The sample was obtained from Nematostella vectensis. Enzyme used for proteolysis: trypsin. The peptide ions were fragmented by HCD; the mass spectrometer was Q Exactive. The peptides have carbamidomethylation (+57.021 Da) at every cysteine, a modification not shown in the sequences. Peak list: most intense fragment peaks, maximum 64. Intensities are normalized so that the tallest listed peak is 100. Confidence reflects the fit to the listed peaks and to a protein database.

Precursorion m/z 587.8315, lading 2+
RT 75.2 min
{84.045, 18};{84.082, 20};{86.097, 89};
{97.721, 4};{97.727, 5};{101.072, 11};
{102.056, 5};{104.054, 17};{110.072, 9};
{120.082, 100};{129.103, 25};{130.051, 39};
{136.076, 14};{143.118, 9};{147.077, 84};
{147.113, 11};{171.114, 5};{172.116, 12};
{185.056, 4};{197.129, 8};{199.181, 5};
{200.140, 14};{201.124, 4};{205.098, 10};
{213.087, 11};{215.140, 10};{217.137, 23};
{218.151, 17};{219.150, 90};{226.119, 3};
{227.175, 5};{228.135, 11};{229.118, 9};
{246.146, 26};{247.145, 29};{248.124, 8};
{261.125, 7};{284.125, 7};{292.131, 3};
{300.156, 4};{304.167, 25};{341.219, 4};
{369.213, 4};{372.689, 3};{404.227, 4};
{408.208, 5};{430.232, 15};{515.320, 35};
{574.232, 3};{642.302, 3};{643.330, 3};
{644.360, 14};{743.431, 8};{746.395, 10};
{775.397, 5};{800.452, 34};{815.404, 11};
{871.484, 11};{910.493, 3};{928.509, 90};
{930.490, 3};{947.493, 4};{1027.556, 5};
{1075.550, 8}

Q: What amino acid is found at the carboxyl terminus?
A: That is lysine (K).

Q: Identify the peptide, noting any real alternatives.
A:
1. VFGAGVEPTGLK: high

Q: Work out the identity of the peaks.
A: 84.045 = imm. E-H2O, 84.082 = imm. K-NH3, 86.097 = imm. L/I, 102.056 = imm. E, 120.082 = imm. F, 129.103 = y1-H2O, 143.118 = internal-GL-CO, 147.113 = y1, 171.114 = internal-GL, 201.124 = internal-VE-CO, 205.098 = internal-FG, 219.150 = a2, 228.135 = internal-AGV, 229.118 = internal-VE, 247.145 = b2, 304.167 = b3, 369.213 = internal-PTGL, 515.320 = y5, 644.360 = y6, 743.431 = y7, 800.452 = y8, 871.484 = y9, 910.493 = y10-H2O, 928.509 = y10

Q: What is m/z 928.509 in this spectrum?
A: The peak at m/z 928.509 is the ion y10, which here means the last 10 residues (GAGVEPTGLK), charge 1+.

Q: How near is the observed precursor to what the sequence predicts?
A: Computed m/z 587.8270, giving +7.7 ppm error.

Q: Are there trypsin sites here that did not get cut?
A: Zero.